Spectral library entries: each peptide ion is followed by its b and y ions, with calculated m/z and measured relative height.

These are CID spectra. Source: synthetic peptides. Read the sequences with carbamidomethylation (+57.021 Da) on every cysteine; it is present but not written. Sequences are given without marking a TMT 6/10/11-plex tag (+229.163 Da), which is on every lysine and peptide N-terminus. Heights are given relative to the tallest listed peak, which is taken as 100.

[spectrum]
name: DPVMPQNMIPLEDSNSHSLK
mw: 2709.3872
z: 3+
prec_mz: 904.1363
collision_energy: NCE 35
#M/Z	int	label
345.197	17.31	b(1)
357.229	3.85	y(4)^2+
376.276	26.93	y(1)
442.250	3.85	b(2)
457.766	1.92	y(6)^2+
489.360	13.46	y(2)
501.283	9.61	y(7)^2+
541.318	19.23	b(3)
558.796	5.77	y(8)^2+
576.392	19.23	y(3)
623.317	5.77	y(9)^2+
672.359	100.00	b(4)
679.859	3.85	y(10)^2+
713.451	15.38	y(4)
728.386	100.00	y(11)^2+
769.412	3.85	b(5)
784.928	7.69	y(12)^2+
800.483	11.54	y(5)
897.470	3.85	b(6)
914.526	5.77	y(6)
971.499	1.92	y(15)^2+
1001.558	7.69	y(7)
1011.513	17.31	b(7)
1020.025	7.69	y(16)^2+
1068.009	9.61	b(17)^2+
1085.545	5.77	y(17)^2+
1111.525	5.77	b(18)^2+
1116.585	15.38	y(8)
1135.080	21.15	y(18)^2+
1142.554	21.15	b(8)
1168.067	13.46	b(19)^2+
1183.606	28.86	y(19)^2+
1245.627	9.61	y(9)
1255.638	51.90	b(9)
1358.711	5.77	y(10)
1455.764	71.14	y(11)
1465.774	1.92	b(11)
1568.848	3.85	y(12)
1709.844	3.85	b(13)

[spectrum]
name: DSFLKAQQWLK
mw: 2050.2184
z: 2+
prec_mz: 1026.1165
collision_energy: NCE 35
#M/Z	int	label
345.197	3.00	b(1)
376.276	13.00	y(1)
432.229	2.00	b(2)
489.360	7.00	y(2)
579.298	4.00	b(3)
624.871	2.00	b(7)^2+
675.439	10.00	y(3)
680.429	4.00	y(7)^2+
688.901	4.00	b(8)^2+
692.382	4.00	b(4)
736.971	4.00	y(8)^2+
781.940	9.00	b(9)^2+
803.498	7.00	y(4)
810.505	4.00	y(9)^2+
838.482	13.00	b(10)^2+
854.022	100.00	y(10)^2+
931.556	5.00	y(5)
1002.593	13.00	y(6)
1049.640	11.00	b(5)
1120.677	6.00	b(6)
1248.735	6.00	b(7)
1359.851	6.00	y(7)
1376.794	9.00	b(8)
1472.935	2.00	y(8)
1562.873	5.00	b(9)
1620.004	1.00	y(9)
1675.957	9.00	b(10)
1707.036	4.00	y(10)

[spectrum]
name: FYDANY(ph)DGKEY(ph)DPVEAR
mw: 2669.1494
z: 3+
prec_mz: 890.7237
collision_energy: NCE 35
#M/Z	int	label
375.199	6.00	y(3)
377.239	8.00	b(1)
474.267	2.00	y(4)
529.713	2.00	y(8)^2+
540.302	6.00	b(2)
571.320	73.00	y(5)
655.329	32.01	b(3)
686.347	4.00	y(6)
708.342	2.00	y(9)^2+
726.366	8.00	b(4)
736.853	68.02	y(10)^2+
794.366	5.00	y(11)^2+
806.876	9.00	b(9)^2+
840.409	9.00	b(5)
871.397	9.00	b(10)^2+
915.881	3.00	y(12)^2+
929.376	4.00	y(7)
972.903	2.00	y(13)^2+
992.912	7.00	b(11)^2+
1008.421	21.00	y(14)^2+
1050.426	100.00	b(12)^2+
1058.419	4.00	y(8)
1065.935	4.00	y(15)^2+
1083.439	3.00	b(6)
1098.952	4.00	b(13)^2+
1147.466	8.00	y(16)^2+
1148.486	13.00	b(14)^2+
1198.466	34.01	b(7)
1213.008	11.00	b(15)^2+
1248.526	8.00	b(16)^2+
1255.487	2.00	b(8)